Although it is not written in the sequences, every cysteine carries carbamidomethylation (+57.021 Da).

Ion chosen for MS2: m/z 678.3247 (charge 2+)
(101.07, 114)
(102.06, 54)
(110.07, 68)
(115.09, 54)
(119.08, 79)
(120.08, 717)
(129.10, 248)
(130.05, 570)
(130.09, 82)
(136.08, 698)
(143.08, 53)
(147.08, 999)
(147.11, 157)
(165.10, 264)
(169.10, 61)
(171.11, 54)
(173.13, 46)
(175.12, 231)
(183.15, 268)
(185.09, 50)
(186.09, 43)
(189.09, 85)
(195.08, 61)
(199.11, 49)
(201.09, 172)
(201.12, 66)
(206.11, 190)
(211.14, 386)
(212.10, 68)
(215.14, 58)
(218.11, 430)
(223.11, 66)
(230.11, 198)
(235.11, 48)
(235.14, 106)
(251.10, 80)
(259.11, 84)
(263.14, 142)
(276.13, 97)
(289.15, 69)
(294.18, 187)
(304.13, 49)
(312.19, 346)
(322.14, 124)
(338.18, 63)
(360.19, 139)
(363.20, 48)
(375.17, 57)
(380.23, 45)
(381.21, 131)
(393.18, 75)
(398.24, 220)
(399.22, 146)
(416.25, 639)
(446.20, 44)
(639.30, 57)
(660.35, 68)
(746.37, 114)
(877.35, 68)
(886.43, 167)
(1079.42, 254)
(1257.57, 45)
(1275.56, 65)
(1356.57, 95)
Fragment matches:
147.08  y1
218.11  y2
289.15  y3
230.11  b2
746.37  b8
130.05  y1-NH3
201.09  y2-NH3
212.10  b2-H2O
886.43  b10-H2O
304.13  internal ASY-H2O
322.14  internal ASY
393.18  internal AASY
101.07  imm. Q
136.08  imm. Y
Leading candidate: TQSSASLAASYAAQ
Probability correct: 85%
Other possibilities: another sequence or form, probability 15%
PTMs: none | Error: -1.2 ppm | Explained intensity: 36% | Backbone bonds with an ion: 5 of 13 | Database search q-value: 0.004 | Protein match: RNA-binding protein 14 (RBM14, Q96PK6) | Position in protein: 518-531 | Observed mass: 1354.635 Da | Specificity: one end was not made by the enzyme | Order not shown by the fragments: T1-Q2, S3-A8, A9-Y11

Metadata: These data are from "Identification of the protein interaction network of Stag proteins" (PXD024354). The sample comes from Homo sapiens. Sample conditions: strain: HCT116 RAD21-mAID-mClover OsTIR1; material: chromatin-bound protein immunoprecipitate. The protease used was trypsin. Data acquired on Q Exactive. Note that fragments of known charge are reported as if singly charged.